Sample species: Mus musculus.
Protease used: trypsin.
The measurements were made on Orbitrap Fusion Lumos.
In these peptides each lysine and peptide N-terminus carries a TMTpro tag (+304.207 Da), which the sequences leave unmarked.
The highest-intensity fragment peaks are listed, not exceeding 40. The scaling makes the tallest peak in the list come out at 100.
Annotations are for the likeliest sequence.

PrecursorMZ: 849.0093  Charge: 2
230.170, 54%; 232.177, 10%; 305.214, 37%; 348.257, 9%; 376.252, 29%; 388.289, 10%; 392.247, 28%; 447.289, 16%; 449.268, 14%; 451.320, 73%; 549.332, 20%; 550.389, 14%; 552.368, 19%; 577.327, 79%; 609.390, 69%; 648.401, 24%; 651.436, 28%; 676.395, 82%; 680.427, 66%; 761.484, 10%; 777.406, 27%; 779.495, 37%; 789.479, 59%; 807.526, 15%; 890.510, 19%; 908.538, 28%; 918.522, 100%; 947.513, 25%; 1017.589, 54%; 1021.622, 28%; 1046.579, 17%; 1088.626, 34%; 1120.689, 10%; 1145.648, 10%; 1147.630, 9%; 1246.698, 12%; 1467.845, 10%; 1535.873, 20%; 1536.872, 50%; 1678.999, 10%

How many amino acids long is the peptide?
It has 11 residues.

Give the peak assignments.
y_1: 451.32
y_2: 552.37
y_3: 609.39
y_4: 680.43
y_5: 779.50
y_6: 908.54
y_7: 1021.62
y_8: 1120.69
b_1: 392.25
b_2: 449.27
b_3: 577.33
b_4: 676.40
b_5: 789.48
b_6: 918.52
b_7: 1017.59
b_8: 1088.63
b_9: 1145.65
b_10: 1246.70
y_5-H2O: 761.48
a_3: 549.33
a_4: 648.40
intact tag: 305.21

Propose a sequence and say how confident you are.
SGQVLEVAGTK
Certainty: very high

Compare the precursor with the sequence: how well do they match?
The calculated m/z comes out at 849.0081, for an error of +1.4 ppm.